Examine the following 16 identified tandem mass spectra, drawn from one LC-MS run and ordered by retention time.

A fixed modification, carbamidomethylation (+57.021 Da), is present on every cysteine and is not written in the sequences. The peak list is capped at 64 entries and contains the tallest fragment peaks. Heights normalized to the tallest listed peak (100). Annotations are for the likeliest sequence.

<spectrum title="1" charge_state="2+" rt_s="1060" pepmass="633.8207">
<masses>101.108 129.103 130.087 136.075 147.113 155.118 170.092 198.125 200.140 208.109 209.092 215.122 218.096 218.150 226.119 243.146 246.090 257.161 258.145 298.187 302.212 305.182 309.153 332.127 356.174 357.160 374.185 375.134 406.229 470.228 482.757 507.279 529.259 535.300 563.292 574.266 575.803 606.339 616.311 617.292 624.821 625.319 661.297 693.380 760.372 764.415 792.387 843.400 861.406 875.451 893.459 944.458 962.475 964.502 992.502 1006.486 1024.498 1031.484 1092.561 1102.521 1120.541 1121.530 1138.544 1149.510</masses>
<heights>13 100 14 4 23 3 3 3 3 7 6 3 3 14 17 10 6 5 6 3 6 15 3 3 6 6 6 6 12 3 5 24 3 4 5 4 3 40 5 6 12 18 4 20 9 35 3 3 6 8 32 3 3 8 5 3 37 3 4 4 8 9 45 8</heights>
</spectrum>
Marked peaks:
101.108 → a1
129.103 → y1-H2O
130.087 → y1-NH3
147.113 → y1
200.140 → y2-H2O
218.096 → internal NM-CO
218.150 → y2
226.119 → b2-NH3
243.146 → b2
246.090 → internal NM
258.145 → internal ASV
305.182 → y3
332.127 → internal MEA
356.174 → b3-H2O
357.160 → b3-NH3
374.185 → b3
375.134 → internal NME
406.229 → y4
507.279 → y5
574.266 → b5
606.339 → y6
624.821 → prec-H2O^2+
625.319 → prec-H2O^2+ isotope
661.297 → b6
693.380 → y7
760.372 → b7
764.415 → y8
843.400 → b8-H2O
861.406 → b8
875.451 → y9-H2O
893.459 → y9
944.458 → b9-H2O
1006.486 → y10-H2O
1024.498 → y10
1031.484 → b10-H2O
1102.521 → b11-H2O
1120.541 → b11
1138.544 → y11
Putative peptide: KNMEASVTTSAK
Confidence: secure
Next best: none
Modifications: none; Chemical formula: C51H91N15O20S

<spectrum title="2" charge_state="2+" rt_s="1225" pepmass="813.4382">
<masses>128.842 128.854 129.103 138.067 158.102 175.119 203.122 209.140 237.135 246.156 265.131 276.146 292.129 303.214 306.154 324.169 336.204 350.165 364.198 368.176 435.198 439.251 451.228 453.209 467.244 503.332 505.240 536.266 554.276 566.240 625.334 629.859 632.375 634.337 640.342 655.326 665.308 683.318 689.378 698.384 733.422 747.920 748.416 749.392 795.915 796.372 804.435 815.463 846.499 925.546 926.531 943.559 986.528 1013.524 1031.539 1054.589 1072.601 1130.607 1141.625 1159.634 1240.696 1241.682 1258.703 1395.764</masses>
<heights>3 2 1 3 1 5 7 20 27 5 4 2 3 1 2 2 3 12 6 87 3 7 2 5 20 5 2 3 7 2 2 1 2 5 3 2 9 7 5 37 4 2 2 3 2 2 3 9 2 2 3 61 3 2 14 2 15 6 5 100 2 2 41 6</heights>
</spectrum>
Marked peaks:
129.103 → y1-H2O
203.122 → a2
209.140 → internal VH-CO
237.135 → internal VH
303.214 → y2
306.154 → internal HVS-H2O
324.169 → internal HVS
336.204 → internal VHV
350.165 → b3-H2O
368.176 → b3
439.251 → a4
453.209 → internal HVSE
467.244 → b4
503.332 → y4
536.266 → b5-H2O
554.276 → b5
629.859 → y11^2+
632.375 → y5
655.326 → a6
665.308 → b6-H2O
683.318 → b6
689.378 → y12-H2O^2+
698.384 → y12^2+
733.422 → y6
747.920 → y13^2+
748.416 → y13^2+ isotope
804.435 → prec-H2O^2+
846.499 → y7
925.546 → y8-H2O
926.531 → y8-NH3
943.559 → y8
1054.589 → y9-H2O
1072.601 → y9
1141.625 → y10-H2O
1159.634 → y10
1240.696 → y11-H2O
1241.682 → y11-NH3
1258.703 → y11
1395.764 → y12
Putative peptide: MVHVSEPLTETVRK
Confidence: secure
Next best: none
Modifications: none; Chemical formula: C70H120N20O22S

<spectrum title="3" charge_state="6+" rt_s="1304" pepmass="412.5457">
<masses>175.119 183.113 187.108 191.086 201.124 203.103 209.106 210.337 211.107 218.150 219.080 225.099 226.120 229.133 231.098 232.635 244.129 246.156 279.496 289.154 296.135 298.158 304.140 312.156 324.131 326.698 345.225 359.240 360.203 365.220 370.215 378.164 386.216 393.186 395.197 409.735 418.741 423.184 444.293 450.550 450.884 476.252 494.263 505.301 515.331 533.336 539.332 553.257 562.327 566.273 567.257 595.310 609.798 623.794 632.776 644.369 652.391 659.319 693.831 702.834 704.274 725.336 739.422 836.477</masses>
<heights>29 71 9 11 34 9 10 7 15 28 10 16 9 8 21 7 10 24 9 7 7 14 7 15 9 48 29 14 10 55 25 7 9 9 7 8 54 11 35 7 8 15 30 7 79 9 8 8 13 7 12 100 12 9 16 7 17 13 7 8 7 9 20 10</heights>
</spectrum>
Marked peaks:
175.119 → y1
191.086 → a2
219.080 → b2
229.133 → y2-NH3
246.156 → y2
279.496 → y8^3+
296.135 → internal SHA
326.698 → y6^2+
345.225 → y3
370.215 → y7^2+
393.186 → internal PSHA
409.735 → y8-H2O^2+
418.741 → y8^2+
444.293 → y4
515.331 → y5
632.776 → b10^2+
652.391 → y6
739.422 → y7
836.477 → y8
Putative peptide: MSVDKYKDCHLASVPSHAVVAR
Confidence: probable
Next best: none
Modifications: only the fixed ones; Chemical formula: C106H172N32O32S2

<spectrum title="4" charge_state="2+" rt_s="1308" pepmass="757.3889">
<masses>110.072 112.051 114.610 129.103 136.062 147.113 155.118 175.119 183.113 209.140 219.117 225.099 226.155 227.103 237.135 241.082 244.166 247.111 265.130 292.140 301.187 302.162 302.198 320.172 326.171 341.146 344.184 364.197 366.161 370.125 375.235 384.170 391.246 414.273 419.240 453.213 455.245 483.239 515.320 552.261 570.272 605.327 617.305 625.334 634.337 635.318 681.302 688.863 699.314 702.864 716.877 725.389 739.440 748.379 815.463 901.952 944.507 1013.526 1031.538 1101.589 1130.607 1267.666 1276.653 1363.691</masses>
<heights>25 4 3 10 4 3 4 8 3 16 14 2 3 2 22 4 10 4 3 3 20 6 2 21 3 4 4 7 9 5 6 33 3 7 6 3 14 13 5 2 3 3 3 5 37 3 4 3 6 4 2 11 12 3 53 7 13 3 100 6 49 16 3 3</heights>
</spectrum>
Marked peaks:
110.072 → imm. H
175.119 → y1
183.113 → b2-CH4SO
209.140 → internal VH-CO
219.117 → a2
227.103 → internal EP
237.135 → internal VH
247.111 → b2
320.172 → b3-CH4SO
326.171 → internal LTE-H2O
344.184 → internal LTE
366.161 → b3-H2O
375.235 → y3
384.170 → b3
419.240 → b4-CH4SO
453.213 → internal HVSE
455.245 → a4
483.239 → b4
552.261 → b5-H2O
570.272 → b5
605.327 → y5
625.334 → y11-H2O^2+
634.337 → y11^2+
635.318 → b6-CH4SO
681.302 → b6-H2O
699.314 → b6
725.389 → prec-CH4SO^2+
748.379 → prec-H2O^2+
815.463 → y7
944.507 → y8
1013.526 → y9-H2O
1031.538 → y9
1130.607 → y10
1267.666 → y11
Putative peptide: M[+15.9949]VHVSEPLTETVR
Confidence: secure
Next best: none
Modifications: oxidation on M1; Chemical formula: C64H108N18O22S

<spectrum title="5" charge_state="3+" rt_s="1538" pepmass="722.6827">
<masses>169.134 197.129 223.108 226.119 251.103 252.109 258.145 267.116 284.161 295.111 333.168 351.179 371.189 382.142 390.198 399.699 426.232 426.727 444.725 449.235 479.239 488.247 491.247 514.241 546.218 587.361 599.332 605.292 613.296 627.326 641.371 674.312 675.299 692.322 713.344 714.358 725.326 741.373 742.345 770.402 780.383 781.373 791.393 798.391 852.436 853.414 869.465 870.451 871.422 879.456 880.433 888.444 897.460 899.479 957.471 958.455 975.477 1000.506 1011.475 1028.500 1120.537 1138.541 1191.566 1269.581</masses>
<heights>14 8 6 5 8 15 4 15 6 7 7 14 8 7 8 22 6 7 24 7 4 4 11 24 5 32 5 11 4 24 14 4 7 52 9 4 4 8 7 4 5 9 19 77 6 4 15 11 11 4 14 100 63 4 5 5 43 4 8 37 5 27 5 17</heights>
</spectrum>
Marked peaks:
169.134 → internal PV-CO
197.129 → internal PV
223.108 → internal YS-CO
251.103 → internal YS
252.109 → b2
258.145 → y2-H2O
267.116 → internal MY-CO
284.161 → internal SPV
295.111 → internal MY
333.168 → b3-H2O
351.179 → b3
371.189 → b6^2+
382.142 → internal MYS
390.198 → y3
399.699 → b7^2+
444.725 → y8^2+
449.235 → b8^2+
479.239 → y9-H2O^2+
488.247 → y9^2+
491.247 → y4
514.241 → b4
599.332 → a5
605.292 → y5
613.296 → internal PVSNTN
627.326 → b5
674.312 → y6-H2O
675.299 → y6-NH3
692.322 → y6
713.344 → y13^2+
741.373 → b6
780.383 → b7-H2O
781.373 → b14^2+
791.393 → y7
798.391 → b7
869.465 → a8
871.422 → y8-NH3
879.456 → b8-H2O
880.433 → b8-NH3
888.444 → y8
897.460 → b8
957.471 → y9-H2O
958.455 → y9-NH3
975.477 → y9
1000.506 → a9
1011.475 → b9-NH3
1028.500 → b9
1120.537 → y10-H2O
1138.541 → y10
1191.566 → b10
1269.581 → y11
Putative peptide: HNVYINGVMYSPVSNTNEK
Confidence: secure
Next best: none
Modifications: none; Chemical formula: C94H144N26O31S

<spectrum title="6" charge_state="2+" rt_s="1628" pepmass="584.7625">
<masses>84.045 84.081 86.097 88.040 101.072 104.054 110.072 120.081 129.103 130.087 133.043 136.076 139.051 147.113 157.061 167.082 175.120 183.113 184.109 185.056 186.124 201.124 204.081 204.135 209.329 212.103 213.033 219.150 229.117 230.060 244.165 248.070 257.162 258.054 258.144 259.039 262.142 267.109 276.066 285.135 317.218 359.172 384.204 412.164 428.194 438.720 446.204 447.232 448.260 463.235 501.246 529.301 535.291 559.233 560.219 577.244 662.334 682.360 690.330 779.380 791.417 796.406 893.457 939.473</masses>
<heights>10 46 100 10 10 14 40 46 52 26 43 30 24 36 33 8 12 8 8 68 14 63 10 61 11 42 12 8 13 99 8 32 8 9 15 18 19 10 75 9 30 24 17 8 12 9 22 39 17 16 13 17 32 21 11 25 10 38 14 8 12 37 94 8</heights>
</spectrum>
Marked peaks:
84.081 → imm. K-NH3
86.097 → imm. L/I
88.040 → imm. D
104.054 → imm. M
120.081 → imm. F
129.103 → y1-H2O
130.087 → y1-NH3
133.043 → a1
147.113 → y1
184.109 → internal PN-CO
186.124 → y2-H2O
204.135 → y2
212.103 → internal PN
248.070 → a2
258.054 → b2-H2O
276.066 → b2
317.218 → y3
359.172 → internal PNF
438.720 → y8-NH3^2+
446.204 → internal PNFS
447.232 → y8^2+
448.260 → y4
535.291 → y5
577.244 → internal PNFSM
682.360 → y6
690.330 → internal PNFSMI
779.380 → y7-NH3
796.406 → y7
893.457 → y8
Putative peptide: CDPNFSMIGK
Confidence: secure
Next best: none
Modifications: only the fixed ones; Chemical formula: C49H77N13O16S2

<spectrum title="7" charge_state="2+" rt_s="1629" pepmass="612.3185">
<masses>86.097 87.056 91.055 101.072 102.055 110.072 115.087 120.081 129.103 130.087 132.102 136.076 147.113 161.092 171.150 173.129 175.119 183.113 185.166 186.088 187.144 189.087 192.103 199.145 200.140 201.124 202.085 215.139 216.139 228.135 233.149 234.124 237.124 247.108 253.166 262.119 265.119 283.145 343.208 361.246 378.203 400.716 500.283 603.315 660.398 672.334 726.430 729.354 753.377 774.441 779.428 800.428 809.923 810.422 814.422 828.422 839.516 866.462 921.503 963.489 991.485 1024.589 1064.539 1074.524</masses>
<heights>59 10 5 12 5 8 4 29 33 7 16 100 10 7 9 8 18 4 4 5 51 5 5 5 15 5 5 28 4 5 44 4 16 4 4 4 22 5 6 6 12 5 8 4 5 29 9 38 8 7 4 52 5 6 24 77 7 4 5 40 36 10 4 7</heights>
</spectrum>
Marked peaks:
86.097 → imm. L/I
87.056 → imm. N
120.081 → imm. F
129.103 → y1-H2O
130.087 → y1-NH3
147.113 → y1
161.092 → a2
189.087 → b2
361.246 → y3
603.315 → prec-H2O^2+
660.398 → y6
774.441 → y7
921.503 → y8
Putative peptide: TSNFNADITLK
Confidence: probable
Next best: none
Modifications: none; Chemical formula: C53H86N14O19

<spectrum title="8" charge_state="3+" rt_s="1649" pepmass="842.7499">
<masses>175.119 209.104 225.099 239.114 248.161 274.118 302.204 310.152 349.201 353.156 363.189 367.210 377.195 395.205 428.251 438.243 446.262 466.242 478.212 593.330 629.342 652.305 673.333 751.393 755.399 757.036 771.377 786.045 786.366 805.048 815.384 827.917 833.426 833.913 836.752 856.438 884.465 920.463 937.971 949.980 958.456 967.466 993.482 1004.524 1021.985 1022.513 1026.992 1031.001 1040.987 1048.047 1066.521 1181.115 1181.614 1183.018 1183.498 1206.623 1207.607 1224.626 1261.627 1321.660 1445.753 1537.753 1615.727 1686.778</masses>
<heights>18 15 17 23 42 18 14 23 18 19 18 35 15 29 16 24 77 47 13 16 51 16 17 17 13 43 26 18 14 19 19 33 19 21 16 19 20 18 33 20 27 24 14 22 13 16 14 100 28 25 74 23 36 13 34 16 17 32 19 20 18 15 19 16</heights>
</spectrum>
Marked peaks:
209.104 → internal HA
225.099 → internal SH
248.161 → y2
353.156 → internal GSHA
367.210 → a4
377.195 → b4-H2O
395.205 → b4
428.251 → y4-H2O
438.243 → a5
446.262 → y4
466.242 → b5
593.330 → y5
652.305 → b7
751.393 → y7
757.036 → y21^3+
786.045 → y22^3+
805.048 → y23^3+
827.917 → y15^2+
836.752 → prec-H2O^3+
856.438 → y16^2+
937.971 → y17^2+
958.456 → b19-H2O^2+
967.466 → b19^2+
993.482 → y18-H2O^2+
1021.985 → y19-H2O^2+
1031.001 → y19^2+
1040.987 → b20^2+
1066.521 → y20^2+
Putative peptide: IGSHAGEYGGEALERTFASFPTTK
Confidence: probable
Next best: none
Modifications: none; Chemical formula: C112H168N30O37

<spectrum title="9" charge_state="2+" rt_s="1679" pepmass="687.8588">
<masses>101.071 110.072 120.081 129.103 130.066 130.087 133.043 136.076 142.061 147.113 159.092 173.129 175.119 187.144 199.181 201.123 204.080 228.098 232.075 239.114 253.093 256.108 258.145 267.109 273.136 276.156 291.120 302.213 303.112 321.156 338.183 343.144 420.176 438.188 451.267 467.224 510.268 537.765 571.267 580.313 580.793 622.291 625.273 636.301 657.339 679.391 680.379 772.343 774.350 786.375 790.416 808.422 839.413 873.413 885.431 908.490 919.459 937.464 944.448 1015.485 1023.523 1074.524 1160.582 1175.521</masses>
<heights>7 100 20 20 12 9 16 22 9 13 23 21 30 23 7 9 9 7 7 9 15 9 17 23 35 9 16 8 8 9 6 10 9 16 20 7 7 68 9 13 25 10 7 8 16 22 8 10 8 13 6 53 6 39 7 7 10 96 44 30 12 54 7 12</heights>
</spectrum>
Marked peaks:
110.072 → imm. H
120.081 → imm. F
129.103 → y1-H2O
130.087 → y1-NH3
133.043 → imm. C(cam)
147.113 → y1
187.144 → a2
258.145 → y2-H2O
276.156 → y2
467.224 → b4
580.793 → y9^2+
839.413 → b7
908.490 → y7
1023.523 → y8
1160.582 → y9
Putative peptide: TIHDVCLFIEK
Confidence: secure
Next best: none
Modifications: only the fixed ones; Chemical formula: C62H99N15O18S
Probably mixed in: NWHEEVELYR, charge 2, m/z 687.83; its peaks: y1 175.119, y2 338.183, b3 438.188, y3 451.267, y4 580.313, y6 808.422, y7 937.464, y8 1074.524

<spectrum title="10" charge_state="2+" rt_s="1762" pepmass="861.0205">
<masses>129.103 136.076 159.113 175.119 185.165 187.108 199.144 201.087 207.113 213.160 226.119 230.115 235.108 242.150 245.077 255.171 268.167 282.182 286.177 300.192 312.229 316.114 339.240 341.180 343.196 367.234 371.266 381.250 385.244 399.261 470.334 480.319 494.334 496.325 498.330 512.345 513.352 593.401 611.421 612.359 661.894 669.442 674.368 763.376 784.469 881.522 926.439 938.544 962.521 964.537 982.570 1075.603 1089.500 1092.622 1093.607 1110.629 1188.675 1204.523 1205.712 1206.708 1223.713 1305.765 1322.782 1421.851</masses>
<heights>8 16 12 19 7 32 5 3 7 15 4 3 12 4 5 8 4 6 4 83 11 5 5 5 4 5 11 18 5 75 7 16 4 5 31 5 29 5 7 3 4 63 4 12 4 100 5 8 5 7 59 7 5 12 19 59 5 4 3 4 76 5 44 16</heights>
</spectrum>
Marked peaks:
159.113 → a2
175.119 → y1
185.165 → internal VI-CO
187.108 → b2
199.144 → internal VV
213.160 → internal VI
230.115 → internal QT
242.150 → internal LQ
282.182 → b3-H2O
300.192 → b3
312.229 → internal VIV
339.240 → internal PIK
343.196 → internal LQT
367.234 → internal GVPI
371.266 → a4
381.250 → b4-H2O
399.261 → b4
470.334 → a5
480.319 → b5-H2O
496.325 → y4-NH3
498.330 → b5
513.352 → y4
593.401 → b6-H2O
612.359 → y11^2+
661.894 → y12^2+
669.442 → y6
784.469 → y7
881.522 → y8
982.570 → y9
1092.622 → y10-H2O
1093.607 → y10-NH3
1110.629 → y10
1205.712 → y11-H2O
1206.708 → y11-H2O isotope
1223.713 → y11
1322.782 → y12
1421.851 → y13
Putative peptide: SVIVVLQTPDGVPIKR
Confidence: secure
Next best: none
Modifications: none; Chemical formula: C78H137N21O22

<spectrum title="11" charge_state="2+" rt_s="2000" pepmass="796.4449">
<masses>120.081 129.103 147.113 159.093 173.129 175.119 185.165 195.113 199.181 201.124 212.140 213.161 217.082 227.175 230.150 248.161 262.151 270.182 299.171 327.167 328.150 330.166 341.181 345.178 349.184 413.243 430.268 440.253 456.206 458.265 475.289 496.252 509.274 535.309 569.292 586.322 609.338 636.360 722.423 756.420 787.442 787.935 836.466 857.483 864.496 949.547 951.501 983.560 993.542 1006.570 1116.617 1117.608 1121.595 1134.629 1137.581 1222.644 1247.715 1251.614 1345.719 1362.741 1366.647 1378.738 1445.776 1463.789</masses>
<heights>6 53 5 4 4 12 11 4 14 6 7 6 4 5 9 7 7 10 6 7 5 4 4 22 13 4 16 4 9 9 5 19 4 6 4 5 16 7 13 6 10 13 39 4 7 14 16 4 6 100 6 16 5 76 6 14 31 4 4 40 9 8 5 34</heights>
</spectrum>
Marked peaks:
120.081 → imm. F
175.119 → y1
212.140 → b2-H2O
217.082 → internal TD
230.150 → b2
262.151 → y2
299.171 → internal IQG
327.167 → b3-H2O
328.150 → b3-NH3
330.166 → internal TDI
345.178 → b3
349.184 → y3
430.268 → a4
440.253 → b4-H2O
458.265 → b4
496.252 → y4
569.292 → b5-NH3
586.322 → b5
609.338 → y5
722.423 → y6
756.420 → b7
787.442 → prec-H2O^2+
787.935 → prec-NH3^2+
836.466 → y7
949.547 → y8
983.560 → b9
1006.570 → y9
1116.617 → y10-H2O
1117.608 → y10-NH3
1134.629 → y10
1247.715 → y11
1345.719 → y12-NH3
1362.741 → y12
1445.776 → y13-H2O
1463.789 → y13
Putative peptide: KTDIQGLNLLFSSR
Confidence: secure
Next best: none
Modifications: none; Chemical formula: C70H118N20O22
Probably mixed in: LLDNWDSLTSTVTK, charge 2, m/z 796.91; its peaks: y1 147.113, b2 227.175, y2 248.161, y5 535.309, y6 636.360, y9 951.501, y10 1137.581, y12 1366.647

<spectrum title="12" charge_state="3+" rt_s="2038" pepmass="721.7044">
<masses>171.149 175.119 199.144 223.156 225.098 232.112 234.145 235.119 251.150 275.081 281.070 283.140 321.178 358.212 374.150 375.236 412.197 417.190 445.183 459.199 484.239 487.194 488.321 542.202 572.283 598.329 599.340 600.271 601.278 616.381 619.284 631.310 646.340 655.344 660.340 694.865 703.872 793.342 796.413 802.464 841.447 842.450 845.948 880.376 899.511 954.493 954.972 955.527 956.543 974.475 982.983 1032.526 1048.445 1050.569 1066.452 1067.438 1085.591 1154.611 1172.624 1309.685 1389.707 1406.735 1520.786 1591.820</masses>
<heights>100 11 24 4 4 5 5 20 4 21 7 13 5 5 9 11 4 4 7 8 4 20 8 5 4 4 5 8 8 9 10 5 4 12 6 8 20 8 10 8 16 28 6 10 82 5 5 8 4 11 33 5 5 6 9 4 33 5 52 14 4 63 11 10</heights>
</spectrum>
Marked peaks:
171.149 → a2
175.119 → y1
199.144 → b2
225.098 → internal HS
235.119 → internal PH
275.081 → internal GGC
283.140 → internal ANP
358.212 → y3-NH3
374.150 → internal VGGC
375.236 → y3
412.197 → internal PWQ
488.321 → y4
572.283 → b6
616.381 → y5
646.340 → y10-H2O^2+
655.344 → y10^2+
694.865 → y11-H2O^2+
703.872 → y11^2+
796.413 → y13^2+
802.464 → y6
845.948 → y14^2+
899.511 → y7
974.475 → y17-NH3^2+
982.983 → y17^2+
1032.526 → y18^2+
1085.591 → y8
1154.611 → y9-H2O
1172.624 → y9
1309.685 → y10
1389.707 → y11-NH3
1406.735 → y11
1520.786 → y12
1591.820 → y13
Putative peptide: VVGGCVANPHSWPWQISLR
Confidence: secure
Next best: none
Modifications: only the fixed ones; Chemical formula: C98H147N29O25S

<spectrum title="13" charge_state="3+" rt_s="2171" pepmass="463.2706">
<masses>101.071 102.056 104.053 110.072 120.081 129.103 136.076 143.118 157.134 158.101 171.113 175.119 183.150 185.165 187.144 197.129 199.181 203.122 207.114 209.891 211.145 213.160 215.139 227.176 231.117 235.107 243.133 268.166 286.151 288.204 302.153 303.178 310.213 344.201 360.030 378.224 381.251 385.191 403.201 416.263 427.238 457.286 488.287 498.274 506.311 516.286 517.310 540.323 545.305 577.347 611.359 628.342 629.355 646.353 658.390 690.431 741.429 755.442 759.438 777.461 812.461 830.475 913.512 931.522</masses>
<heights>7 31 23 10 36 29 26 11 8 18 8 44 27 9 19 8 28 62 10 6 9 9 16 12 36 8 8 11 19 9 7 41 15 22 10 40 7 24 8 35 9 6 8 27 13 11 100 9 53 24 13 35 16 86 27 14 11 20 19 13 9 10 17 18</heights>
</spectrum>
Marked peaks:
101.071 → imm. Q
102.056 → imm. E
104.053 → imm. M
175.119 → y1
185.165 → internal VI-CO
187.144 → internal IT-CO
197.129 → internal IT-H2O
199.181 → internal II-CO
203.122 → a2
213.160 → internal VI
215.139 → internal IT
227.176 → internal II
231.117 → b2
243.133 → internal LE
286.151 → y2-NH3
303.178 → y2
344.201 → b3
416.263 → y3
457.286 → b4
517.310 → y4
540.323 → b5-H2O
611.359 → b6-H2O
628.342 → y5-H2O
646.353 → y5
741.429 → y6-H2O
759.438 → y6
812.461 → y7-H2O
830.475 → y7
913.512 → y8-H2O
931.522 → y8
Putative peptide: MVIITALETIQR
Confidence: secure
Next best: none
Modifications: none; Chemical formula: C61H110N16O18S

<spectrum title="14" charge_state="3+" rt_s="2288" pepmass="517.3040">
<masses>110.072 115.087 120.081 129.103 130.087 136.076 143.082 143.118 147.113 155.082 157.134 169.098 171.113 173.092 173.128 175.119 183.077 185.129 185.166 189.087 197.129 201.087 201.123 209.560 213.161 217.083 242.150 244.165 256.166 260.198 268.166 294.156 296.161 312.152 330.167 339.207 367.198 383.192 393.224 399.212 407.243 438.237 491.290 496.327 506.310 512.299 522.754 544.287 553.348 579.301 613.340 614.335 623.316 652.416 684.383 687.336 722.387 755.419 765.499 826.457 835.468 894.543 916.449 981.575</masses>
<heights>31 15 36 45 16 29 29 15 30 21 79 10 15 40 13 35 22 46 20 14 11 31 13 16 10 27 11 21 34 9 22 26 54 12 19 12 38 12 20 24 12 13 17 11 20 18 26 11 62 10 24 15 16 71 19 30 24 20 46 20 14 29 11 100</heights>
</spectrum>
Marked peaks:
110.072 → imm. H
129.103 → y1-H2O
130.087 → y1-NH3
147.113 → y1
173.092 → a2
183.077 → b2-H2O
201.087 → b2
256.166 → internal ALA
260.198 → y2
294.156 → internal VGH
296.161 → b3-H2O
330.167 → internal ISE
367.198 → b4-H2O
393.224 → internal VGHV
407.243 → internal IVGH
438.237 → b5-H2O
491.290 → y9^2+
496.327 → y4
553.348 → y5
652.416 → y6
765.499 → y7
894.543 → y8
981.575 → y9
Putative peptide: EALAAISEIVGHVIK
Confidence: secure
Next best: none
Modifications: none; Chemical formula: C70H120N18O21

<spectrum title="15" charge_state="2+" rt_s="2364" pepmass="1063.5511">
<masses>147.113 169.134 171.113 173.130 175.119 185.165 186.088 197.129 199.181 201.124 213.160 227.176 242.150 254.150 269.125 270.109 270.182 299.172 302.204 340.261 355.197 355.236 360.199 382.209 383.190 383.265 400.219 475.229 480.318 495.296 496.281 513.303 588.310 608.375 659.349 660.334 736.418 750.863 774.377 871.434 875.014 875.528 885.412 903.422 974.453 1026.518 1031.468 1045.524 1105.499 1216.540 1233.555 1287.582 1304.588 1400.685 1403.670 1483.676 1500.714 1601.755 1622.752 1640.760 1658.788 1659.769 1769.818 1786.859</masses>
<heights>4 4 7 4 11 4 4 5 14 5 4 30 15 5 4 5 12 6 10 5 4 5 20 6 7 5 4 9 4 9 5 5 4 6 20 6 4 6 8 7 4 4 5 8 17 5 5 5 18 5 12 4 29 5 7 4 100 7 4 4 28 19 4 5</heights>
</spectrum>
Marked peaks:
169.134 → internal PV-CO
171.113 → internal VA
175.119 → y1
186.088 → internal QG
197.129 → internal PV
199.181 → a2
227.176 → b2
242.150 → internal LQ
299.172 → internal LQG
340.261 → b3
355.197 → internal GTPV
355.236 → internal LLQ
360.199 → y3
400.219 → internal LQGT
475.229 → y4
588.310 → y5
608.375 → b6-H2O
659.349 → y6
750.863 → y14^2+
774.377 → y7
875.528 → b9-H2O
885.412 → y8-H2O
903.422 → y8
974.453 → y9
1105.499 → y10
1216.540 → y11-NH3
1233.555 → y11
1287.582 → y12-NH3
1304.588 → y12
1403.670 → y13
1483.676 → y14-NH3
1500.714 → y14
1601.755 → y15
1640.760 → y16-H2O
1658.788 → y16
1769.818 → y17-NH3
1786.859 → y17
Putative peptide: ILLQGTPVAQMAEDAIDANR
Confidence: secure
Next best: none
Modifications: none; Chemical formula: C90H152N26O31S

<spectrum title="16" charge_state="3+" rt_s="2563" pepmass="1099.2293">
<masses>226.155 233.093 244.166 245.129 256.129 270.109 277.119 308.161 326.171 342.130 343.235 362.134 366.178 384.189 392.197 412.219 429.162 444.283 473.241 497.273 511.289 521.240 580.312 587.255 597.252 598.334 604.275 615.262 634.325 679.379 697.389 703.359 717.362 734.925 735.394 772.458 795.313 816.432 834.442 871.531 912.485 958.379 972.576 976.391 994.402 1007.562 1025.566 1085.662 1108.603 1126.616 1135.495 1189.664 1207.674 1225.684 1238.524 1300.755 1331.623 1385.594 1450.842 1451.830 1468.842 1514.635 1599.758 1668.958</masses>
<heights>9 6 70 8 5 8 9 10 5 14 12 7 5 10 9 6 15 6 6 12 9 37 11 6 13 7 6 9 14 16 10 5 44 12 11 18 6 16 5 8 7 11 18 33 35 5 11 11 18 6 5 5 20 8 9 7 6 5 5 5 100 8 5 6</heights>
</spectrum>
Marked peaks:
226.155 → y2-H2O
233.093 → b2-H2O
244.166 → y2
245.129 → internal PF
256.129 → internal PAS
277.119 → internal FE
342.130 → internal PED
343.235 → y3
362.134 → b3-H2O
384.189 → internal PASQ
392.197 → internal PFF
429.162 → internal PEDS
444.283 → y4
497.273 → internal PASQL
521.240 → internal PFFE
615.262 → internal PEDSSV
634.325 → internal PFFEI
734.925 → y14^2+
772.458 → y7
871.531 → y8
972.576 → y9
976.391 → b9-H2O
994.402 → b9
1085.662 → y10
1238.524 → b11
1300.755 → y12
1385.594 → b12
1450.842 → y14-H2O
1468.842 → y14
1514.635 → b13
1668.958 → y16
Putative peptide: YSEPEDSSVPFFEITVPASQLTVSQLTVPK
Confidence: probable
Next best: none
Modifications: none; Chemical formula: C150H231N33O50

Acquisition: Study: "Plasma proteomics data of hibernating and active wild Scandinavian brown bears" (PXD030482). The sample originates from Ursus arctos arctos. The sample: material: blood plasma (EDTA); extract: 50K MWCO filter permeate. Cleaved with trypsin. Fragmentation by HCD; spectra measured on Q Exactive HF.